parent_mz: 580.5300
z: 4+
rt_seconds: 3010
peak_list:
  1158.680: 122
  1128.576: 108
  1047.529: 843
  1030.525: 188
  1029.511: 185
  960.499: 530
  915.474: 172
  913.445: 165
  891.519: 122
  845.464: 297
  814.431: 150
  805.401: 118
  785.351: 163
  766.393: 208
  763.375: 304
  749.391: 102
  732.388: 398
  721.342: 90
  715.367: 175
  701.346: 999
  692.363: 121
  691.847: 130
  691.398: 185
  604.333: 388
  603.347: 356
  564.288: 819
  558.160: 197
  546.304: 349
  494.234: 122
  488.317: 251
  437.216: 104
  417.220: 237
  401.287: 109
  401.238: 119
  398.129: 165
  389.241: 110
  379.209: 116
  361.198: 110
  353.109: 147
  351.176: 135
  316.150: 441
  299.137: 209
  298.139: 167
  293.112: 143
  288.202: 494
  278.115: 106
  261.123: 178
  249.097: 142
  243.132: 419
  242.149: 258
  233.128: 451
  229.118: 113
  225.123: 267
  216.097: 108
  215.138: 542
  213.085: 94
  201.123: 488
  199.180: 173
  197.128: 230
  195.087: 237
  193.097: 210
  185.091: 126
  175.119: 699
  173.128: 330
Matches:
  LQHGLEGHTGC[Carbamidomethyl]VNTLHFNQR selected as M+1 (0.45)
  LQ[Deamidated]HGLEGHTGC[Carbamidomethyl]VNTLHFNQR (0.25)
  LQHGLEGHTGC[Carbamidomethyl]VN[Deamidated]TLHFNQR (0.20)
Source protein: DDB1- and CUL4-associated factor 8 (DCAF8, Q5TAQ9); Residues: 185-204
Fragment matches under the best match: 175.119 (y1), 225.123 (b2-NH3), 242.149 (b2), 351.176 (y5++), 361.198 (b3-H2O), 379.209 (b3), 417.220 (y3), 437.216 (HGLE internal), 564.288 (y4), 701.346 (y5), 814.431 (y6), 915.474 (y7), 1029.511 (y8)

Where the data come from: This sample is of Homo sapiens origin. Sample conditions: material: cultured cells; fraction: HILIC fraction 14. Peptides were produced with trypsin as the protease. Note that fragmentation was by HCD.